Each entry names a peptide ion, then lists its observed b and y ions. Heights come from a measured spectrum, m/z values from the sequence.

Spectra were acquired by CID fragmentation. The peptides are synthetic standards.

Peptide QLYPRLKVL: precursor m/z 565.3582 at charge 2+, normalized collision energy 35
moz 231.1703; rel_int 219; annotation y2
moz 242.1499; rel_int 184; annotation b2
moz 329.6872; rel_int 28; annotation b5^2
moz 359.2653; rel_int 35; annotation y3
moz 363.2552; rel_int 159; annotation y6^2
moz 386.2292; rel_int 9; annotation b6^2
moz 405.2133; rel_int 284; annotation b3
moz 444.7869; rel_int 154; annotation y7^2
moz 450.2767; rel_int 68; annotation b7^2
moz 472.3493; rel_int 41; annotation y4
moz 499.8109; rel_int 1000; annotation b8^2
moz 501.3289; rel_int 65; annotation y8^2
moz 628.4504; rel_int 43; annotation y5
moz 658.3671; rel_int 48; annotation b5
moz 725.5032; rel_int 765; annotation y6
moz 771.4512; rel_int 76; annotation b6
moz 888.5665; rel_int 647; annotation y7
moz 899.5461; rel_int 258; annotation b7
moz 998.6146; rel_int 22; annotation b8
moz 1001.6506; rel_int 23; annotation y8

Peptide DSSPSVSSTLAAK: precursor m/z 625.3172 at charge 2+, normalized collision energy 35
moz 203.0663; rel_int 14; annotation b2
moz 218.1499; rel_int 43; annotation y2
moz 289.1870; rel_int 56; annotation y3
moz 290.0983; rel_int 51; annotation b3
moz 339.1951; rel_int 27; annotation y7^2
moz 387.1510; rel_int 31; annotation b4
moz 402.2711; rel_int 55; annotation y4
moz 432.2453; rel_int 38; annotation y9^2
moz 474.1831; rel_int 59; annotation b5
moz 480.7717; rel_int 1000; annotation y10^2
moz 503.3188; rel_int 92; annotation y5
moz 524.2877; rel_int 422; annotation y11^2
moz 567.8037; rel_int 674; annotation y12^2
moz 573.2515; rel_int 256; annotation b6
moz 590.3508; rel_int 219; annotation y6
moz 660.2835; rel_int 64; annotation b7
moz 677.3828; rel_int 486; annotation y7
moz 747.3156; rel_int 92; annotation b8
moz 776.4512; rel_int 136; annotation y8
moz 848.3632; rel_int 51; annotation b9
moz 863.4833; rel_int 170; annotation y9
moz 960.5360; rel_int 472; annotation y10
moz 961.4473; rel_int 256; annotation b10
moz 1032.4844; rel_int 88; annotation b11
moz 1047.5681; rel_int 62; annotation y11
moz 1103.5215; rel_int 133; annotation b12
moz 1134.6001; rel_int 1; annotation y12

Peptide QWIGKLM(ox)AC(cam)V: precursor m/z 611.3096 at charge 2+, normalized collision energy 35
moz 278.1169; rel_int 60; annotation y2
moz 315.1452; rel_int 51; annotation b2
moz 349.1540; rel_int 102; annotation y3
moz 369.1879; rel_int 5; annotation y6^2
moz 428.2292; rel_int 53; annotation b3
moz 437.2362; rel_int 7; annotation b7^2
moz 454.2406; rel_int 165; annotation y8^2
moz 472.7548; rel_int 119; annotation b8^2
moz 485.2507; rel_int 24; annotation b4
moz 496.1894; rel_int 74; annotation y4
moz 547.2803; rel_int 23; annotation y9^2
moz 552.7701; rel_int 1000; annotation b9^2
moz 726.4297; rel_int 10; annotation b6
moz 737.3685; rel_int 25; annotation y6
moz 794.3899; rel_int 255; annotation y7
moz 873.4651; rel_int 31; annotation b7
moz 907.4740; rel_int 122; annotation y8
moz 944.5023; rel_int 27; annotation b8
moz 1093.5533; rel_int 1; annotation y9
moz 1104.5328; rel_int 52; annotation b9

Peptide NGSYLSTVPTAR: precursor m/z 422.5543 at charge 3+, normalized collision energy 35
moz 172.0717; rel_int 15; annotation b2
moz 175.1190; rel_int 53; annotation y1
moz 222.6319; rel_int 81; annotation y4^2
moz 246.1561; rel_int 13; annotation y2
moz 259.1037; rel_int 18; annotation b3
moz 272.1661; rel_int 16; annotation y5^2
moz 322.6899; rel_int 27; annotation y6^2
moz 347.2037; rel_int 17; annotation y3
moz 366.2060; rel_int 35; annotation y7^2
moz 422.1670; rel_int 1; annotation b4
moz 422.7480; rel_int 2; annotation y8^2
moz 444.2565; rel_int 1000; annotation y4
moz 504.2797; rel_int 38; annotation y9^2
moz 535.2511; rel_int 56; annotation b5
moz 543.3250; rel_int 25; annotation y5
moz 547.7957; rel_int 10; annotation y10^2
moz 576.3064; rel_int 8; annotation y11^2
moz 622.2831; rel_int 23; annotation b6
moz 644.3726; rel_int 19; annotation y6
moz 723.3308; rel_int 105; annotation b7
moz 731.4046; rel_int 52; annotation y7
moz 822.3992; rel_int 52; annotation b8